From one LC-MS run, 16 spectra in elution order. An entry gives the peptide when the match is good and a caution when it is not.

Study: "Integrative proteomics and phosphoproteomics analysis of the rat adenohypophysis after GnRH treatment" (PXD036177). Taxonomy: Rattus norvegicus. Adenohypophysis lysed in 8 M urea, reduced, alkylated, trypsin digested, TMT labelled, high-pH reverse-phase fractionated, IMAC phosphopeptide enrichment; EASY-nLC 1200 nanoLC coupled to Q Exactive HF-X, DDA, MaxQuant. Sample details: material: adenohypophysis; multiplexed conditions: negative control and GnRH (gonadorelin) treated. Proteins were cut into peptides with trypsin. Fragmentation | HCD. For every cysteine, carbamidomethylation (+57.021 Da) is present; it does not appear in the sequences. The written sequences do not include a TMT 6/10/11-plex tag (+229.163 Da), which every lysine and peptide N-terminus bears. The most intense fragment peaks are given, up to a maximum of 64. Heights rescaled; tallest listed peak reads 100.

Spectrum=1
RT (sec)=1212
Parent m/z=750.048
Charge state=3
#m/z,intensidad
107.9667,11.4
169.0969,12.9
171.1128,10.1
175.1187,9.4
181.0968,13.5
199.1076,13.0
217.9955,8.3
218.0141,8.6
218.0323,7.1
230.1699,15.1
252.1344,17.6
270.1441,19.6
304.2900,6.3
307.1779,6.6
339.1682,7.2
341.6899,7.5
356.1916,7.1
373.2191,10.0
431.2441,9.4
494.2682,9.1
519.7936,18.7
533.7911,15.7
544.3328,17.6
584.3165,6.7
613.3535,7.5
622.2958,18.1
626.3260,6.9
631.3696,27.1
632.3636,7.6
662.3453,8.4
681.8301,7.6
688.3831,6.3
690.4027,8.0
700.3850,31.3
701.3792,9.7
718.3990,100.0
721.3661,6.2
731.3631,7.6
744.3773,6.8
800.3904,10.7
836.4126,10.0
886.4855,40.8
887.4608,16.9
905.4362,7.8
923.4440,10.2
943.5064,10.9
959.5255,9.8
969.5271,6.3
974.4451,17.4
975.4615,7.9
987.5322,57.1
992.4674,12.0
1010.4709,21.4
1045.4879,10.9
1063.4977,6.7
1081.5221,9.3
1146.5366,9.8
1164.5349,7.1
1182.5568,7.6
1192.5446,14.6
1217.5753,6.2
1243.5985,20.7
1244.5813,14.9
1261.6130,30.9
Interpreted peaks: 169.10: internal-PA, 171.11: internal-TP-CO, 175.12: y1+, 181.10: internal-PT[Dehydrated], 199.11: internal-TP, 230.17: tag ion, 252.13: internal-PT[Dehydrated]A, 270.14: internal-PAT, 339.17: internal-PT[Dehydrated]AS, 356.19: y3-NH3+, 373.22: y3+, 431.24: b2+, 544.33: b3+, 613.35: b4-H2O+, 622.30: y13-H2O++, 631.37: b4+, 662.35: y6+, 681.83: y14++, 690.40: a5+, 700.39: b5-H2O+, 701.38: b5-NH3+, 718.40: b5+, 731.36: y7-H2O+, 744.38: precursor-NH3+++, 800.39: y17-H2O++, 836.41: y8+, 886.49: b7+, 905.44: y9-H2O+, 923.44: y9+, 969.53: b8-H2O+, 987.53: b8+, 992.47: y10-H2O+, 1010.47: y10+, 1063.50: y11-H2O+, 1081.52: y11+, 1146.54: y12-H2O+, 1164.53: y12+, 1243.60: y13-H2O+, 1244.58: y13-NH3+, 1261.61: y13+
Peptide candidates:
1. SNISSPATPT[Dehydrated]ASSSSSTTPTR	tentative, 60%
2. SNISSPATPTAS[Dehydrated]SSSSTTPTR	doubtful, 15%
3. other	doubtful, 25%
Measured neutral mass: 2247.122 Da

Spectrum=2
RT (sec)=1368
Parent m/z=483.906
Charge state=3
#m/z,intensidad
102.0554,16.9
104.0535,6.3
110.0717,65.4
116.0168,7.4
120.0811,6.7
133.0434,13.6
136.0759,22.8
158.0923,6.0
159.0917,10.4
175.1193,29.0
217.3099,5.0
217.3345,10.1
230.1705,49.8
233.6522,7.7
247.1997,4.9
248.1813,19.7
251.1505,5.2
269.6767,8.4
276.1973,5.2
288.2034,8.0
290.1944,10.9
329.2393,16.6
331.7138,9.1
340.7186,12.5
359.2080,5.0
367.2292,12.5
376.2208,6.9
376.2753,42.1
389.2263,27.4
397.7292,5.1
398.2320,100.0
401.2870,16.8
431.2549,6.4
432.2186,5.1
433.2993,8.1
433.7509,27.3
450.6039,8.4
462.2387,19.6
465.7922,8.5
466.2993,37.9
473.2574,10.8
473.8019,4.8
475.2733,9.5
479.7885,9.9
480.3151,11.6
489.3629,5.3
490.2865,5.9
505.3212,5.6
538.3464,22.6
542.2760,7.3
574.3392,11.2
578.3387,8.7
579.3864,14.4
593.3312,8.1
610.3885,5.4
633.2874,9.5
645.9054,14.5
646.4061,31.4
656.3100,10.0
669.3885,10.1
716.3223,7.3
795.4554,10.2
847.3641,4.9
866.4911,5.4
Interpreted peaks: 102.06: imm(E), 104.05: imm(M), 110.07: imm(H), 133.04: imm(C(cam)), 158.09: y1-NH3+, 175.12: y1+, 230.17: tag ion, 269.68: y4++, 288.20: y2+, 401.29: y3+, 462.24: precursor-CH4SO+++, 473.26: b2+, 538.35: y4+, 633.29: b3+, 669.39: y5+, 716.32: b4-CH4SO+, 847.36: b5-CH4SO+
Peptide candidates:
1. ENCM[Oxidation]MHLLR isolated at M+1	fairly confident, 95%
2. ENCMM[Oxidation]HLLR isolated at M+1	doubtful, 5%
Calculated mass: 1447.6937 Da
Intensity explained: 32%
Protein: Active breakpoint cluster region-related protein (Abr, A0A0G2JTR4)
Species: Rattus norvegicus
Measured neutral mass: 1448.696 Da (M+1 peak)

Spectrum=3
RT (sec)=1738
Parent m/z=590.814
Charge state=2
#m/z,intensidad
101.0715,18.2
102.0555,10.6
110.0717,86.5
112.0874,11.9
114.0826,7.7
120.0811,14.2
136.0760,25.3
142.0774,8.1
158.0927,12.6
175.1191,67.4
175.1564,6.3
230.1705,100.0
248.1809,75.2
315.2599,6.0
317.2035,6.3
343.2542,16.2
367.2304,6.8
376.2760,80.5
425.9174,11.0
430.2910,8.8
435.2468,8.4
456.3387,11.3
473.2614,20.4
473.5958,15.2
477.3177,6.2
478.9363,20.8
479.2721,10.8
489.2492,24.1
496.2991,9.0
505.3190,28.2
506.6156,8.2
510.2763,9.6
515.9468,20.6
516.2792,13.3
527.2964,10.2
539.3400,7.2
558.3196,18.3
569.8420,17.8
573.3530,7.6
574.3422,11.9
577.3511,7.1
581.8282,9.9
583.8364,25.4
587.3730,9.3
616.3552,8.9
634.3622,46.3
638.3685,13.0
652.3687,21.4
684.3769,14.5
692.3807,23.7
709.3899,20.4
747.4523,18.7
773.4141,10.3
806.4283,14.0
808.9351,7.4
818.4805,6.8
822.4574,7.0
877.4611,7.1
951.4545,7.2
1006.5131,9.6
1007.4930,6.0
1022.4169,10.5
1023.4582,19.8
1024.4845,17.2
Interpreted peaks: 102.06: imm(E), 112.09: imm(R-NH3), 120.08: imm(F), 158.09: y1-NH3+, 175.12: y1+, 230.17: tag ion, 317.20: b1+, 430.29: b2+, 489.25: y4+, 577.35: b3+, 692.38: b4+, 806.43: b5+, 877.46: b6+, 1006.51: b7+
Peptide candidates:
1. SLFN[Deamidated]NAER	confident, 99%
Calculated mass: 1179.6087 Da
Intensity explained: 26%
Protein: Exportin 7 (Xpo7, F1LQM9)
Species: Rattus norvegicus
Measured neutral mass: 1179.613 Da

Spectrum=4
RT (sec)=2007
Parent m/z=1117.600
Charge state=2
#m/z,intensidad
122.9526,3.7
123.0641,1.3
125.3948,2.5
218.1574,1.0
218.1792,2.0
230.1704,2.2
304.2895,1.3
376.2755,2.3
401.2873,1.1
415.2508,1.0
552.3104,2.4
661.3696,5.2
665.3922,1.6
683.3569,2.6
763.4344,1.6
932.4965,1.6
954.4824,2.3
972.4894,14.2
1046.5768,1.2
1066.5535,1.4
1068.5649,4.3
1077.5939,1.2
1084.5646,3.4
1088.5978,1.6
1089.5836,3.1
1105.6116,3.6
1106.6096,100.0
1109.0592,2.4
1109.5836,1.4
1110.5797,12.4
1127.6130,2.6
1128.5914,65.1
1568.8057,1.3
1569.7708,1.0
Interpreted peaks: 230.17: tag ion, 376.28: y1+, 415.25: b2+, 552.31: b3+, 665.39: b4+, 763.43: y4+, 1077.59: y7+, 1568.81: y11+
Peptide candidates:
1. GQHLSEQFSQVNCLK isolated at M+1	fairly confident, 90%
Calculated mass: 2232.1727 Da
Intensity explained: 5%
Protein: Glutathione S-transferase theta-2 (Gstt2, P30713)
Species: Rattus norvegicus
Measured neutral mass: 2233.185 Da (M+1 peak)

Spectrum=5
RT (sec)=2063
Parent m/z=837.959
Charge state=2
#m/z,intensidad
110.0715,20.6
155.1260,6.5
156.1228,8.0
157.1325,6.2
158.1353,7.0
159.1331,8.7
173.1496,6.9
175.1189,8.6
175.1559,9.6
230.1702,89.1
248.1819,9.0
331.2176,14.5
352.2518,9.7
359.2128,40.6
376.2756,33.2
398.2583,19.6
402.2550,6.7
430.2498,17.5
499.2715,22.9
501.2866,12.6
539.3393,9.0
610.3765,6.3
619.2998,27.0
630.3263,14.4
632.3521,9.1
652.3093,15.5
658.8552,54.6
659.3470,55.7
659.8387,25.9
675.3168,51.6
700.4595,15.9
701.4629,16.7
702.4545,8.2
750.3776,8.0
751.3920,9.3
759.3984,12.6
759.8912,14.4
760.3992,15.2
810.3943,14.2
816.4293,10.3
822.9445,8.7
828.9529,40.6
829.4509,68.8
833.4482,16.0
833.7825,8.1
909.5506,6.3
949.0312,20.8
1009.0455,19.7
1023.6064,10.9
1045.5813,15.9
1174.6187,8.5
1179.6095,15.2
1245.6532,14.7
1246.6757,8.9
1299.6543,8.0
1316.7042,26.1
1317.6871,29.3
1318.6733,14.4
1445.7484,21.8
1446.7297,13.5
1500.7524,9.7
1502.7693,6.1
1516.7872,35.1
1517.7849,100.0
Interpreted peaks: 230.17: tag ion, 331.22: a1+, 359.21: b1+, 376.28: y1+, 402.26: a2+, 430.25: b2+, 501.29: b3+, 539.34: y2+, 610.38: y3+, 652.31: b4+, 658.86: y10++, 828.95: precursor-H2O++, 829.45: precursor-NH3++, 1023.61: y7+, 1174.62: y8+, 1316.70: y10+
Peptide candidates:
1. EAAENSLVAYK plus a sodium ion in place of a proton (+21.982 Da), site not determined	fairly confident, 90%
Protein: 14-3-3 protein epsilon (Ywhae, P62260)
Species: Rattus norvegicus
Measured neutral mass: 1673.903 Da

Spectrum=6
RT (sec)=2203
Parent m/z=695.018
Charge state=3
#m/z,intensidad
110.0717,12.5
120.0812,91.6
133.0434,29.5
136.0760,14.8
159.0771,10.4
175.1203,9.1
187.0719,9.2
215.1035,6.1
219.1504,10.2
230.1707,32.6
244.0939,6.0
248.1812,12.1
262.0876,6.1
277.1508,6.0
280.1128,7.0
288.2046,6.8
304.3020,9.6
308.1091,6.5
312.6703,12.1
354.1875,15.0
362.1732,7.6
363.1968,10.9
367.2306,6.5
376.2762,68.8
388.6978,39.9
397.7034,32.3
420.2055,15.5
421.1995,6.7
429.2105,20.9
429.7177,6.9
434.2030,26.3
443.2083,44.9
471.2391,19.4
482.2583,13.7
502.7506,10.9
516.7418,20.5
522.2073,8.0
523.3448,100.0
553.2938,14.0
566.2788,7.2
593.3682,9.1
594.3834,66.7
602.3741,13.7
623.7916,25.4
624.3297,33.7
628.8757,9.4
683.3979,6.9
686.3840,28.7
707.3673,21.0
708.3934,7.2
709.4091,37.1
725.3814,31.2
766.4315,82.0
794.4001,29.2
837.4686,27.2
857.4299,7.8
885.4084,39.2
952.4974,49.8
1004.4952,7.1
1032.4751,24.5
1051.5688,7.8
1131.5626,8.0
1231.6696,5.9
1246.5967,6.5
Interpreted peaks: 110.07: imm(H), 120.08: imm(F), 133.04: imm(C(cam)), 159.08: internal-DA-CO, 187.07: internal-DA, 215.10: internal-VD, 230.17: tag ion, 244.09: internal-DAG, 262.09: internal-TC, 277.15: b3++, 280.11: internal-CF-CO, 308.11: internal-CF, 312.67: b4++, 354.19: b5-H2O++, 362.17: internal-FVD, 363.20: b5++, 367.23: b1+, 376.28: y1+, 434.20: b6-H2O++, 443.21: b6++, 482.26: b2+, 516.74: b7++, 523.34: y2+, 553.29: b3+, 566.28: b8++, 594.38: y3+, 623.79: b9++, 624.33: b4+, 707.37: b5-H2O+, 709.41: y4+, 725.38: b5+, 766.43: y5+, 837.47: y6+, 885.41: b6+, 952.50: y7+, 1032.48: b7+, 1051.57: y8+
Peptide candidates:
1. HDAATCFVDAGN[Deamidated]AFK	confident, 99%
Calculated mass: 2082.0246 Da
Intensity explained: 74%
Protein: Alpha-soluble NSF attachment protein (Napa, P54921)
Species: Rattus norvegicus
Measured neutral mass: 2082.032 Da

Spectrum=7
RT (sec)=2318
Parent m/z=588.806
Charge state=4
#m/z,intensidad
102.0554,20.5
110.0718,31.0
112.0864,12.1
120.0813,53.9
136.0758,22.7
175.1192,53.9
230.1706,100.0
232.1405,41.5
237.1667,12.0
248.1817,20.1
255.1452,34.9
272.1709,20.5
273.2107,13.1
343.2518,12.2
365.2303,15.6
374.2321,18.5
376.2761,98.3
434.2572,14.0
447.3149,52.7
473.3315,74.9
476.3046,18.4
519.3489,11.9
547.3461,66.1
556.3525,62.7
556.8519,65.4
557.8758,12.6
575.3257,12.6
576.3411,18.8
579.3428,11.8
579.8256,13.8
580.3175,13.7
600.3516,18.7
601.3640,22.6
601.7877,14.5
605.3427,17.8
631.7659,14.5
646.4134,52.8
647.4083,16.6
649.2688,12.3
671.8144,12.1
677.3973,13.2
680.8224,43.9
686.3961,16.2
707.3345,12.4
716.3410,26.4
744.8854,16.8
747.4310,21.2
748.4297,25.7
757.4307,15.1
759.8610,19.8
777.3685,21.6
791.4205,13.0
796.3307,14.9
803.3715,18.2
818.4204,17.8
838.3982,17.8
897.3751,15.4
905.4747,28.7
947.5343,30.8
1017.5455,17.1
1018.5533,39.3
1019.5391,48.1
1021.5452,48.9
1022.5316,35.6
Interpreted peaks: 102.06: imm(E), 120.08: imm(F), 230.17: tag ion, 376.28: y1+, 434.26: b2+, 447.31: y2+, 519.35: a3+, 547.35: b3+, 601.79: y9++, 646.41: b4+, 671.81: y11-H2O++, 677.40: y4+, 680.82: y11++, 707.33: y12-H2O++, 716.34: y12++, 759.86: y13++, 803.37: y14++
Peptide candidates:
1. FGIVTSSAGTGTTEDTEAK plus a sodium ion in place of a proton (+21.982 Da), site not determined	fairly confident, 90%
Protein: SAP domain-containing ribonucleoprotein (Sarnp, Q498U4)
Species: Rattus norvegicus
Measured neutral mass: 2351.195 Da

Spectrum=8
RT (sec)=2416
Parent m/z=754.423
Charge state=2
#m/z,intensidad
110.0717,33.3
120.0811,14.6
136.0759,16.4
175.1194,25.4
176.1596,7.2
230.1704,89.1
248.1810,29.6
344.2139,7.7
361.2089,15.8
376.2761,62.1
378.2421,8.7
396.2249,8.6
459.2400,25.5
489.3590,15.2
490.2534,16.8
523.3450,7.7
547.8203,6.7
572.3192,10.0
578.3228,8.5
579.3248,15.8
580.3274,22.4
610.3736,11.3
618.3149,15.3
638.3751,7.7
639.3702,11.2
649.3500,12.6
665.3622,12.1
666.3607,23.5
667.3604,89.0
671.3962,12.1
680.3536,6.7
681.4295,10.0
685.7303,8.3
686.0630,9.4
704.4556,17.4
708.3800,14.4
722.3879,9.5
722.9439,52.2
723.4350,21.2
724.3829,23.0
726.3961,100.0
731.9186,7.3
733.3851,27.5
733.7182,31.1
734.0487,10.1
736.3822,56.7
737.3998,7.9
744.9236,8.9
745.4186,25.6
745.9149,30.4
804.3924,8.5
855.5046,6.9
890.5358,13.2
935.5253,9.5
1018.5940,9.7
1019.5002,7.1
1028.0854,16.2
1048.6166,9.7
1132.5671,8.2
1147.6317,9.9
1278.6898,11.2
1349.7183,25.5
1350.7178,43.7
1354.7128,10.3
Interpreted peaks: 230.17: tag ion, 344.21: y4-NH3++, 361.21: b1+, 376.28: y1+, 489.36: y2+, 490.25: b2+, 618.31: b3+, 704.46: y4+, 745.42: precursor-H2O++, 745.91: precursor-NH3++, 804.39: b4+, 890.54: y5+, 1018.59: y6+, 1019.50: b6+, 1132.57: b7+, 1147.63: y7+
Peptide candidates:
1. MEQWSQLK	confident, 99%
Calculated mass: 1506.8270 Da
Intensity explained: 27%
Measured neutral mass: 1506.831 Da

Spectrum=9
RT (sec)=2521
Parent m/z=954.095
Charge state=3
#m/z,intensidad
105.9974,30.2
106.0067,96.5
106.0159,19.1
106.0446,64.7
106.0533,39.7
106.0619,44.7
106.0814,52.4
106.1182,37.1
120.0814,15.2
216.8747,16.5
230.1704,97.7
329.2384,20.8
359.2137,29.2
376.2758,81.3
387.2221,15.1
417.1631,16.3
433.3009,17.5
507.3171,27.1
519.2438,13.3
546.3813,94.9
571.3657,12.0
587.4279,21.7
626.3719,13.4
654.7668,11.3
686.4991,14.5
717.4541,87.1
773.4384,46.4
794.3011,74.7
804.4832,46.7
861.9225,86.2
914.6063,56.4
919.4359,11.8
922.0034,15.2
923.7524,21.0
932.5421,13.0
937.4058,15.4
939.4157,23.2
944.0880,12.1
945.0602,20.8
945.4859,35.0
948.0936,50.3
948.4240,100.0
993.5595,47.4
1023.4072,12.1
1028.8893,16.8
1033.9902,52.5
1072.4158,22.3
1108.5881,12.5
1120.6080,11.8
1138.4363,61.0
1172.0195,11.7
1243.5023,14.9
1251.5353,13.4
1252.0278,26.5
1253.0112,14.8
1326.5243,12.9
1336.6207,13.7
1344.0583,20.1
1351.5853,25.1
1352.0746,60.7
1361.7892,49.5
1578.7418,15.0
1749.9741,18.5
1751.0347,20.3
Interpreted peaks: no assignments
Peptide candidates: no confident match
Measured neutral mass: 2859.263 Da

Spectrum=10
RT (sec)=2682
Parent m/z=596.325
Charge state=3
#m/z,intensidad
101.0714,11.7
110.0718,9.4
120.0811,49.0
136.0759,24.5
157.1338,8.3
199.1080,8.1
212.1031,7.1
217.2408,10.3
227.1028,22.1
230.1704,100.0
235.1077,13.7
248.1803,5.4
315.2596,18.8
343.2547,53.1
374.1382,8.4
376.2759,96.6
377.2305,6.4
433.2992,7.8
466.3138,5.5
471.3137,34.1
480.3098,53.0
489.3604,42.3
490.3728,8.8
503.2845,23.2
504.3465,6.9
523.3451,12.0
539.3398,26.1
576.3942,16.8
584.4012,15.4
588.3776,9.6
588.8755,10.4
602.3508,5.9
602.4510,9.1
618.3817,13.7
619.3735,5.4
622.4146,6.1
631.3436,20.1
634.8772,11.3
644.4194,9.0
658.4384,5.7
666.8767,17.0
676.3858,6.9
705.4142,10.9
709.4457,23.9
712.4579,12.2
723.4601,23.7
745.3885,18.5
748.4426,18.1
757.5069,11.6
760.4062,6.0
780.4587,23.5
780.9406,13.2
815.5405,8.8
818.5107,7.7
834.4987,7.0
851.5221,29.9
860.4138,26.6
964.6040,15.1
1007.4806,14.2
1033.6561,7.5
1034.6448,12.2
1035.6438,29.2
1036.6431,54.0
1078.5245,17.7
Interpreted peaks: 101.07: imm(Q), 120.08: imm(F), 136.08: imm(Y), 230.17: tag ion, 315.26: a1+, 343.25: b1+, 376.28: y1+, 503.28: b2+, 539.34: y2+, 631.34: b3+, 709.45: y4+, 745.39: b4+, 860.41: b5+, 1007.48: b6+, 1078.52: b7+
Peptide candidates:
1. LCQNN[Deamidated]FALGYK	confident, 98%
Calculated mass: 1785.9489 Da
Intensity explained: 43%
Protein: Non-selective voltage-gated ion channel VDAC3 (Vdac3, Q9R1Z0)
Species: Rattus norvegicus
Measured neutral mass: 1785.953 Da

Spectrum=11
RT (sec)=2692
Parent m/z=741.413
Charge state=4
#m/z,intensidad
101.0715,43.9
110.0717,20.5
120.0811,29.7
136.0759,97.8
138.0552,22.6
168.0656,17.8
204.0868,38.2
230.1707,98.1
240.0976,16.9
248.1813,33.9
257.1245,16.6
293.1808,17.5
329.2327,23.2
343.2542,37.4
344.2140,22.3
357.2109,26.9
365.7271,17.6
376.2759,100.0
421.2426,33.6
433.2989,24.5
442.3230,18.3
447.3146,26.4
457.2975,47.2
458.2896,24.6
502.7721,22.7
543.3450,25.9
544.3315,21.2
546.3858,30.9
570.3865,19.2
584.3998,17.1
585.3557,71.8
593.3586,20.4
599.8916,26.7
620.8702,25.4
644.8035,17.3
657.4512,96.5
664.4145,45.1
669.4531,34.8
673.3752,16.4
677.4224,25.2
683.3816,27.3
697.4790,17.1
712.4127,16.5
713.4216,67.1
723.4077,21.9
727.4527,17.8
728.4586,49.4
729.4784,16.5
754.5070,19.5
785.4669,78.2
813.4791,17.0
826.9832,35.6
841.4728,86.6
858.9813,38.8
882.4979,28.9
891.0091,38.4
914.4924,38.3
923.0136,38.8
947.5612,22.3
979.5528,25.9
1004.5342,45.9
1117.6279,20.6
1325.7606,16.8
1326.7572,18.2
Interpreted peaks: 101.07: imm(Q), 136.08: imm(Y), 230.17: tag ion, 257.12: internal-QQ, 344.21: b1+, 376.28: y1+, 457.30: b2+, 543.35: y7++, 585.36: b3+, 599.89: y8++, 664.41: y9++, 713.42: b4+, 785.47: y11++, 813.48: a5+, 826.98: y12-CH4SO++, 841.47: b5+, 858.98: y12++, 891.01: y13-CH4SO++, 914.49: y13-NH3++, 923.01: y13++, 979.55: y14++, 1004.53: b6+, 1117.63: b7+
Peptide candidates:
1. NLQQQYLQM[Oxidation]NQEITELRPLK isolated at M+1	confident, 99%
Calculated mass: 2960.6159 Da
Intensity explained: 52%
Protein: Golgin B1 (Golgb1, G3V6A8)
Species: Rattus norvegicus
Measured neutral mass: 2961.623 Da (M+1 peak)

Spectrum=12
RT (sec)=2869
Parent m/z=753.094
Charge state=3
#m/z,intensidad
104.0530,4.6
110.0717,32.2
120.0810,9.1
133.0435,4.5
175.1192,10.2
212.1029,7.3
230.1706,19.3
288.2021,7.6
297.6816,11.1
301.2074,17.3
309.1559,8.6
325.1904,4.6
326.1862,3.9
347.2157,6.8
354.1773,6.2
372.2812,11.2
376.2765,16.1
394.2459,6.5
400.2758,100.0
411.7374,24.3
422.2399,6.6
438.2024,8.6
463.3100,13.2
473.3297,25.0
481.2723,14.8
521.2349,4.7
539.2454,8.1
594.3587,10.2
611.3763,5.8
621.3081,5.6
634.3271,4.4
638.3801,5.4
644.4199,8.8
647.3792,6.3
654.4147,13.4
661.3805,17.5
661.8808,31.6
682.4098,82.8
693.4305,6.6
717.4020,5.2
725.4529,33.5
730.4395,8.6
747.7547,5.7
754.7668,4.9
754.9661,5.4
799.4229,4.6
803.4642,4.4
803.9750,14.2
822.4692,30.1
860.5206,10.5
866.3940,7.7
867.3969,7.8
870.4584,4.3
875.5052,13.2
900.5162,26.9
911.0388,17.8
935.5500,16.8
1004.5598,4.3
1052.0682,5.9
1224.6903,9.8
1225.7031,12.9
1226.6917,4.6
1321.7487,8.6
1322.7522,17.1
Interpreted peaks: 110.07: imm(H), 175.12: y1+, 230.17: tag ion, 288.20: y2+, 297.68: b3++, 309.16: internal-PPN, 347.22: b4++, 411.74: b5++, 422.24: internal-IPPN, 481.27: b2+, 594.36: b3+, 661.38: y12++, 661.88: y12++ isotope, 693.43: b4+, 803.46: y7+, 822.47: b5+, 900.52: y8+, 935.55: b6+, 1224.69: y11+, 1225.70: b9-H2O+, 1321.75: y12+, 1322.75: y12+ isotope
Peptide candidates:
1. NHLVEIPPNLPSSLVELR isolated at M+1	fairly confident, 85%
2. other	doubtful, 15%
Calculated mass: 2255.2841 Da
Intensity explained: 38%
Protein: Biglycan (Bgn, P47853)
Species: Rattus norvegicus
Measured neutral mass: 2256.260 Da (M+1 peak)

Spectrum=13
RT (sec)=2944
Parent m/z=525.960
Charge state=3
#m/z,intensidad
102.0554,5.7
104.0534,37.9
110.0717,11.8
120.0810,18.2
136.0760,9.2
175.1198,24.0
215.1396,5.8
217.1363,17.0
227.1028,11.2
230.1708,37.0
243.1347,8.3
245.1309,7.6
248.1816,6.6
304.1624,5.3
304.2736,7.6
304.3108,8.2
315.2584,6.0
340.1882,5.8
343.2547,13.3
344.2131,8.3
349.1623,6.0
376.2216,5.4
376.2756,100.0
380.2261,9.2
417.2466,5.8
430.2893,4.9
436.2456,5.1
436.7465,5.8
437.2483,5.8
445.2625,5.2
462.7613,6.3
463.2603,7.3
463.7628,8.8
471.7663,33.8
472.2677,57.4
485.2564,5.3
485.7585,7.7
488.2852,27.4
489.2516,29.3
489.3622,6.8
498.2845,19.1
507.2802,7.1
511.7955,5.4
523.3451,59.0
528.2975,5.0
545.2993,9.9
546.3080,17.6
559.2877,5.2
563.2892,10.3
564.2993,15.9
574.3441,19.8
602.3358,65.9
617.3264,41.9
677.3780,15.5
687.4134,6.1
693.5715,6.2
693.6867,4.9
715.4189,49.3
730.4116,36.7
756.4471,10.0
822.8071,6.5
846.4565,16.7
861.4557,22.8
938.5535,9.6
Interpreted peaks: 102.06: imm(E), 104.05: imm(M), 175.12: y1+, 230.17: tag ion, 304.16: y2+, 417.25: y3+, 488.29: y4+, 489.25: b3+, 574.34: a4+, 602.34: b4+, 617.33: y5+, 715.42: b5+, 730.41: y6+, 846.46: b6+, 861.46: y7+
Peptide candidates:
1. GN[Deamidated]SIIMLEALER	fairly confident, 95%
Calculated mass: 1574.8541 Da
Intensity explained: 40%
Measured neutral mass: 1574.858 Da

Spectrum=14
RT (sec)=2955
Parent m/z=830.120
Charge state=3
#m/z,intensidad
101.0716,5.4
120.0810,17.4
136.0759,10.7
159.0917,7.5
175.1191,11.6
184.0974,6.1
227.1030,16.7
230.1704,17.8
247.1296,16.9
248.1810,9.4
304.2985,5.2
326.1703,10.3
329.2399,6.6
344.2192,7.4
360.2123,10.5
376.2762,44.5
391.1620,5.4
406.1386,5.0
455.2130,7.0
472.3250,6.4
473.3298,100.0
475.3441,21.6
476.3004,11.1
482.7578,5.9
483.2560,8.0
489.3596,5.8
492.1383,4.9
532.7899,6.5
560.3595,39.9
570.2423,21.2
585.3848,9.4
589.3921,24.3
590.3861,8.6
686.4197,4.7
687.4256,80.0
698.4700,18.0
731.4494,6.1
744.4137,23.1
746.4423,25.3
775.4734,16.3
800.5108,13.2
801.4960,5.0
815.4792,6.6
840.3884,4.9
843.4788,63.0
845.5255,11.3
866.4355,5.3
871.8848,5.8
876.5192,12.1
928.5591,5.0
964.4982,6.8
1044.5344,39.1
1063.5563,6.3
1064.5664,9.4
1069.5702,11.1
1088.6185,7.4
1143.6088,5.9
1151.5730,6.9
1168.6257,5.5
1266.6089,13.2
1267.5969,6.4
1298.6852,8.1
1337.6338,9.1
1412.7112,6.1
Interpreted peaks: 101.07: imm(Q), 120.08: imm(F), 230.17: tag ion, 326.17: internal-VPE, 344.22: y4++, 376.28: y1+, 391.16: internal-DFQ, 455.21: internal-PEVE, 475.34: y2+, 570.24: internal-PEVED, 687.43: y4+, 744.41: b5+, 800.51: y5+, 815.48: a6+, 843.48: b6+, 928.56: y6+, 964.50: y15-NH3++, 1069.57: b8+, 1168.63: b9+, 1412.71: b11+
Peptide candidates:
1. AELSNVPEVEDFQLPDVK isolated at M+1	confident, 99%
Calculated mass: 2486.3310 Da
Intensity explained: 40%
Measured neutral mass: 2487.338 Da (M+1 peak)

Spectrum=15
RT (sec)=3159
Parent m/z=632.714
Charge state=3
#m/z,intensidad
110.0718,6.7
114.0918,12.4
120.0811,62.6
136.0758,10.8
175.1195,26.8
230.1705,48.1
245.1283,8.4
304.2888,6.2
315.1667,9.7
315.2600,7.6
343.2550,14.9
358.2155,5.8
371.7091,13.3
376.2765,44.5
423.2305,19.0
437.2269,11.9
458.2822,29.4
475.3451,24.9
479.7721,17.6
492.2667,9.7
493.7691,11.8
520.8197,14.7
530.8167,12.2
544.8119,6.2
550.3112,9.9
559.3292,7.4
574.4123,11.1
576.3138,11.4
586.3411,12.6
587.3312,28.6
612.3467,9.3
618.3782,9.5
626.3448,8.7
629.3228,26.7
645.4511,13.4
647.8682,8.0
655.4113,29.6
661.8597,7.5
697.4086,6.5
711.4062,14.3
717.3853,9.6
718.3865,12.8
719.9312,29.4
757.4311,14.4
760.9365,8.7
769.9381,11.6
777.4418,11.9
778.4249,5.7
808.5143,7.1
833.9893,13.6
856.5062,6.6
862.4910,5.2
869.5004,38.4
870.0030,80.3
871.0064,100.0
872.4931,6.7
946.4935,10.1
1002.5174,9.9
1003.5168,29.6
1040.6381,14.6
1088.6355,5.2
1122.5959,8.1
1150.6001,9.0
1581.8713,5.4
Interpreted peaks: no assignments
Peptide candidates: unknown
Measured neutral mass: 1895.120 Da

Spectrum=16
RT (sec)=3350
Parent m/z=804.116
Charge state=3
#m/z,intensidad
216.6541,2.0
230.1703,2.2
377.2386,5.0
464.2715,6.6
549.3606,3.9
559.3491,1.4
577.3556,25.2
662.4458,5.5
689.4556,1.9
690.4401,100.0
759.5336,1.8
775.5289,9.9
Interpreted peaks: 230.17: tag ion, 559.35: y5+
Peptide candidates:
1. YQAGGLSVQDVSTTLTSLLAR isolated at M+1	tentative, 60%
2. other	tentative, 40%
Measured neutral mass: 2409.326 Da (M+1 peak)